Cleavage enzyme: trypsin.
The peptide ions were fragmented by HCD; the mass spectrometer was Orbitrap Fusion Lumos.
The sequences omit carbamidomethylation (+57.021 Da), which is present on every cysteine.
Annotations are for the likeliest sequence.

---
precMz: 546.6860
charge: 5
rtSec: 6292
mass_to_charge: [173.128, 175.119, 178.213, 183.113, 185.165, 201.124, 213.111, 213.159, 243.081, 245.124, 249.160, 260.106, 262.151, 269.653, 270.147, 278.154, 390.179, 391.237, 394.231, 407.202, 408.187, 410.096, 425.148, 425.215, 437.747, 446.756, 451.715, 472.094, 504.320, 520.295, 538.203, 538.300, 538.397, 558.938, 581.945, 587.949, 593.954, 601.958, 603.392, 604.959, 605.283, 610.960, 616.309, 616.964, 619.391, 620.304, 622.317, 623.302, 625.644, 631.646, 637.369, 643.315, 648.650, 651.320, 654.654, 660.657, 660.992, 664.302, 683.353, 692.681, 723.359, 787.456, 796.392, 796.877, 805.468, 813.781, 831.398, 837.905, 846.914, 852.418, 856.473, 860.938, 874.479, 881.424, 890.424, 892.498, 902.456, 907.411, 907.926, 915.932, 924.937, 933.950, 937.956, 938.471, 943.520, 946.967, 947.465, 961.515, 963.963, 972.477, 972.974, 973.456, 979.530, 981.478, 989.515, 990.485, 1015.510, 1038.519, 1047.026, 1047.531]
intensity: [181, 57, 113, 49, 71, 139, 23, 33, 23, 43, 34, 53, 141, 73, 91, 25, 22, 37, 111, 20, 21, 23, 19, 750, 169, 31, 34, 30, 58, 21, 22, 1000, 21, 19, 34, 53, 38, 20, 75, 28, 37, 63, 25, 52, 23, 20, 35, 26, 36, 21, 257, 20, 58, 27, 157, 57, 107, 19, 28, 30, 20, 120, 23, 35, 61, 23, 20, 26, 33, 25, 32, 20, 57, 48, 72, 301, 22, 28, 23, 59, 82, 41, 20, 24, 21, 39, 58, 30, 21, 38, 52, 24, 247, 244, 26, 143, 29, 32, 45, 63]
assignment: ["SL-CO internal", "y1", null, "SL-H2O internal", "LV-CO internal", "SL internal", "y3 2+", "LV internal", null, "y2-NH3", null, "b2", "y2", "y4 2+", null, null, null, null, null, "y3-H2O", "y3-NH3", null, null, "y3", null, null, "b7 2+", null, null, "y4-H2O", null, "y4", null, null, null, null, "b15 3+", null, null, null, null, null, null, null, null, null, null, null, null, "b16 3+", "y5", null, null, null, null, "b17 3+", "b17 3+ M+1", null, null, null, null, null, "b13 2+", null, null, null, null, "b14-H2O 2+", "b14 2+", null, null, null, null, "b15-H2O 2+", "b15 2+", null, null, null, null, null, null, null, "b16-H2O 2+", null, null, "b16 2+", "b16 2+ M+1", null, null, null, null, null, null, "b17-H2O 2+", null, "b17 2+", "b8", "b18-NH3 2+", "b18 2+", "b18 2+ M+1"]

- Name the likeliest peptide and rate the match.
  VCKEFTHLGKEDFTSLSLVLYSR
Confidence in the match: secure, 99%